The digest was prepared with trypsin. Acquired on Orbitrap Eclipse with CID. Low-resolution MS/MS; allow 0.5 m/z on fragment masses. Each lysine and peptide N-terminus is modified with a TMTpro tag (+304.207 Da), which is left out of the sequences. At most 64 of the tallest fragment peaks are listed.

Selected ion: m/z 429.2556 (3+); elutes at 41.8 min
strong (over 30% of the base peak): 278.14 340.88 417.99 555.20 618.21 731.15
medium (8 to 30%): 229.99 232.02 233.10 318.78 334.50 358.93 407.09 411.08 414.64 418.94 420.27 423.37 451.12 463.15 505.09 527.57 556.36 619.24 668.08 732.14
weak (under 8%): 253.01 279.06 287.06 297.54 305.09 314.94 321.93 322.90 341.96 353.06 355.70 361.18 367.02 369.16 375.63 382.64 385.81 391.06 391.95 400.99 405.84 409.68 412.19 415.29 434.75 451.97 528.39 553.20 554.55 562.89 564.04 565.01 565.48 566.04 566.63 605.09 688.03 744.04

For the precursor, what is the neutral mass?
1284.745 Da, obtained as 3 × (m/z − 1.00728).

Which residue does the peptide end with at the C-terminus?
Arginine, written R.

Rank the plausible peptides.
* SIIIHGEGR, confident

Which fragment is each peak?
232.02 (y(2)), 278.14 (y(5)++), 334.50 (y(6)++), 391.06 (y(7)++), 417.99 (y(4)), 418.94 (y(4) iso1), 423.37 (prec-H2O+++), 463.15 (b(6)++), 505.09 (b(2)), 527.57 (b(7)++), 555.20 (y(5)), 618.21 (b(3)), 619.24 (b(3) iso1), 668.08 (y(6)), 731.15 (b(4)), 732.14 (b(4) iso1)

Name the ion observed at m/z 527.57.
The ion observed at m/z 527.57 is b(7)++. It represents the first 7 residues (SIIIHGE), charge 2+.

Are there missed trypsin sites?
Zero.